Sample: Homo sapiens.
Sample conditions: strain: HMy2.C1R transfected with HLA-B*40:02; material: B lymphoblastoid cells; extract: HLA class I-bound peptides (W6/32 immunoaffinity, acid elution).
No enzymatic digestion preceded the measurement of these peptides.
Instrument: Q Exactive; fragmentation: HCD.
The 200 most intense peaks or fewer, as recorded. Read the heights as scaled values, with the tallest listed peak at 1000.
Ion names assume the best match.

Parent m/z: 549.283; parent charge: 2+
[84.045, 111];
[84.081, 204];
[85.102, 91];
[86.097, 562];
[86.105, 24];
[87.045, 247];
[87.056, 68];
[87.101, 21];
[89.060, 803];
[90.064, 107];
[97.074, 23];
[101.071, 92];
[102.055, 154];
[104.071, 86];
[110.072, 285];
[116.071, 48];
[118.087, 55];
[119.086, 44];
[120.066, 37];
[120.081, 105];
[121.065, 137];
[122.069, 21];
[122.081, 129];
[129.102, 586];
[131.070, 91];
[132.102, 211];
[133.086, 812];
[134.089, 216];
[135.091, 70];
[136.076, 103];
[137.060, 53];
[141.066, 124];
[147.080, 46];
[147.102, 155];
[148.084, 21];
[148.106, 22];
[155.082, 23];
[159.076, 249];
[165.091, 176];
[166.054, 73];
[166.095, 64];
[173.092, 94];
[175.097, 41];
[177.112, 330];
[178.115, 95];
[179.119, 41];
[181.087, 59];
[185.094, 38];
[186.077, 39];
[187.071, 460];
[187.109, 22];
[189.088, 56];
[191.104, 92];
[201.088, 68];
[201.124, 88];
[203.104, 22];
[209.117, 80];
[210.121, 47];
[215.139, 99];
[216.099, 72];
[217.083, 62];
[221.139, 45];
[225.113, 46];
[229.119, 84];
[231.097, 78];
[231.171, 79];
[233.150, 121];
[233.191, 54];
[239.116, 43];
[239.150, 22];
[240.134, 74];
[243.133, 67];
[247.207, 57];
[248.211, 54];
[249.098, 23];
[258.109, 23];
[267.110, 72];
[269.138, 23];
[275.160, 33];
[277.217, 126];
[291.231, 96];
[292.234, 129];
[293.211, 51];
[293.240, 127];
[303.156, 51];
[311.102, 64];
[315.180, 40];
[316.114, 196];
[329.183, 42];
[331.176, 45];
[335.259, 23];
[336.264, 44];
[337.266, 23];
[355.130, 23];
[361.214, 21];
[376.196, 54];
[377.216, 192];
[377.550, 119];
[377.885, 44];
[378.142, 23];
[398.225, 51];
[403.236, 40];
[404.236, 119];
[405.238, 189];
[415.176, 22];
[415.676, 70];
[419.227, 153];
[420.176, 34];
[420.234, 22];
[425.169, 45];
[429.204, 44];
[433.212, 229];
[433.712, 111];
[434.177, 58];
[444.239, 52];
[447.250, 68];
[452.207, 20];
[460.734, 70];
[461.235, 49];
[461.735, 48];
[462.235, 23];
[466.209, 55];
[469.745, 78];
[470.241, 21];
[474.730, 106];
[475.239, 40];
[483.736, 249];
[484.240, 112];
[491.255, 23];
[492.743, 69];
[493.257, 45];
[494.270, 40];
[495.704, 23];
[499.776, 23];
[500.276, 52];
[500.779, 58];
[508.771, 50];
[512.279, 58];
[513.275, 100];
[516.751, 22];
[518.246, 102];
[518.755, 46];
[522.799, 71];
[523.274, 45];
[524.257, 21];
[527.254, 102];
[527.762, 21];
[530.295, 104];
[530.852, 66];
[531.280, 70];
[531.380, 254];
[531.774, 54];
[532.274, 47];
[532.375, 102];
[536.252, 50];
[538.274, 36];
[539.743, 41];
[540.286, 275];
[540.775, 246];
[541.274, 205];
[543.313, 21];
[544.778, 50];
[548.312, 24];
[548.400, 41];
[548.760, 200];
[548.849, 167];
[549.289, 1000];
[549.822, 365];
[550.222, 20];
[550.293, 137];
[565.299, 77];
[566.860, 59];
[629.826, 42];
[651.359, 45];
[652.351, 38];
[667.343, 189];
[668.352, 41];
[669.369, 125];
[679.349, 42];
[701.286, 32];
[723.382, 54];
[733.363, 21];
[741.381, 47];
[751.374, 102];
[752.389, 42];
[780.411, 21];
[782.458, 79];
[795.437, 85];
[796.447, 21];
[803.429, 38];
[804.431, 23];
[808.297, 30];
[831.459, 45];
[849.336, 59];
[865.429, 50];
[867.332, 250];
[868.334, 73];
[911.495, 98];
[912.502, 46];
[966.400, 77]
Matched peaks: 84.05 -> E-H2O immonium, 84.08 -> K-NH3 immonium, 86.10 -> L/I immonium, 87.06 -> N immonium, 102.06 -> E immonium, 110.07 -> H immonium, 132.10 -> y(1), 159.08 -> a(2), 187.07 -> b(2), 215.14 -> y(2)-H2O, 233.15 -> y(2), 316.11 -> b(3), 329.18 -> y(3)-H2O, 433.21 -> b(8)²⁺, 433.71 -> b(8)²⁺ iso1, 447.25 -> y(8)-H2O²⁺, 474.73 -> b(9)-H2O²⁺, 483.74 -> b(9)²⁺, 484.24 -> b(9)²⁺ iso1, 540.78 -> p-NH3²⁺, 541.27 -> p-NH3²⁺ iso1, 651.36 -> y(6)-H2O, 669.37 -> y(6), 723.38 -> a(7), 733.36 -> b(7)-H2O, 751.37 -> b(7), 782.46 -> y(7), 911.50 -> y(8), 912.50 -> y(8) iso1
Peptide call: GEELKGHNTL (near certain)
Chemical formula: C46H76N14O17 | Theoretical neutral mass: 1096.5513 Da | Backbone bonds with an ion: 6 of 9 | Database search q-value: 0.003 | Protein match: Glutamine--tRNA ligase (QARS1, P47897) | Protein positions: 362-371 | Organism: Homo sapiens